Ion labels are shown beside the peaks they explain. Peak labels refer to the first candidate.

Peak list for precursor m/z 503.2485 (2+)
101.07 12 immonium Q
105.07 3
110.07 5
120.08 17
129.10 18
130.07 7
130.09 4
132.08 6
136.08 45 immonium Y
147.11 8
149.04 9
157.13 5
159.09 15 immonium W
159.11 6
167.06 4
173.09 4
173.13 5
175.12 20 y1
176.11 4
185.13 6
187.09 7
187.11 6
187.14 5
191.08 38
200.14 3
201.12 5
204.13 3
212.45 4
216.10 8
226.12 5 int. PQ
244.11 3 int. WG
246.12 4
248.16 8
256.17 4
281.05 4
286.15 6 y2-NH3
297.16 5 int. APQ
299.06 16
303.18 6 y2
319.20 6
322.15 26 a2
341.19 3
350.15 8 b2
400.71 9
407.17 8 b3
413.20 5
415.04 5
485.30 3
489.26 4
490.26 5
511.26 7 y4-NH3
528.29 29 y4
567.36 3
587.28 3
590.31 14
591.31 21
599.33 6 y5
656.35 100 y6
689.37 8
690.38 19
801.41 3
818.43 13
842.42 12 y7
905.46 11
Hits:
1. YWGAPQQR	secure
Mods: none; Elemental formula: C46H64N14O12; Calculated mass: 1004.4828 Da; Precursor mass error: -0.4 ppm; Matched intensity: 46%; Cleavages seen: 6 of 7; Precursor neutral mass: 1004.482 Da

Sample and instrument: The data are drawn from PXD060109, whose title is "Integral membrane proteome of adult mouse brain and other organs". The sample is from Mus musculus. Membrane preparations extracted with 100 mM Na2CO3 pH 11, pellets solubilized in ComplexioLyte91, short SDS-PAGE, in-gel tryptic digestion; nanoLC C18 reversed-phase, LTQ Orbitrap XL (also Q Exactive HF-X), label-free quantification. Conditions of this sample: genotype: wild type; material: intestine; extract: integral membrane fraction (carbonate-extracted); time: adult. Protease: trypsin.